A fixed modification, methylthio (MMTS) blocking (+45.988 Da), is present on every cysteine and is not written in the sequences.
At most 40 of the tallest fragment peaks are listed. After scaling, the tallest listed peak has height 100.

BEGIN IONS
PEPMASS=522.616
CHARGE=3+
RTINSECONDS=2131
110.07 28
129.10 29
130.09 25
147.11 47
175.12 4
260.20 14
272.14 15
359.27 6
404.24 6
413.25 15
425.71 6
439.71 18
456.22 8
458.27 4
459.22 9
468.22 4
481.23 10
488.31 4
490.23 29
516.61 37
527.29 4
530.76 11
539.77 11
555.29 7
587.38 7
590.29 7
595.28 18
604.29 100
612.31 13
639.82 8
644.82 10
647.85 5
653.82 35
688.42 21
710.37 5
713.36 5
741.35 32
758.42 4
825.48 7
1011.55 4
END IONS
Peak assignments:
y1 +K 147.11
y2 +L 260.20
y3 +V 359.27
y4 +E 488.31
y6 +TV 688.42
y7 +H 825.48
y7++ 413.25
y9 +GE 1011.55
y12++ +PSV 647.85
b2 +RD 272.14
b4 +PS 456.22
b5 +V 555.29
b6 +G 612.31
b7 +E 741.35
b8++ +H 439.71
b9++ +T 490.23
b10++ +V 539.77
b11++ +E 604.29
b12++ +V 653.82
b13++ +L 710.37
y1-H2O 129.10
y1-NH3 130.09
y7-H2O++ 404.24
b6-NH3 595.28
b9-H2O++ 481.23
b10-H2O++ 530.76
b12-H2O++ 644.82
a5 527.29
a7 713.36
parent-H2O+++ 516.61
Imm-H 110.07
Ranked matches:
* RDPSVGEHTVEVLK, 99%
Modified residues: none
Monoisotopic mass: 1564.8209 Da
Explained intensity: 91%
Bonds covered: 11 of 13
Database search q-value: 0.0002
Organism: Rattus norvegicus
Precursor neutral mass: 1564.826 Da

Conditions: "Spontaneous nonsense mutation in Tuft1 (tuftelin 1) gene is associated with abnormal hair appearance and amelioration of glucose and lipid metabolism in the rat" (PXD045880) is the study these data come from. The sample comes from Rattus norvegicus. Sample details: strain: BXH6 recombinant inbred; material: liver; genotype: wild type. Enzyme used for proteolysis: trypsin. Mass spectrometer: Orbitrap Exploris 480. Fragmentation method: HCD.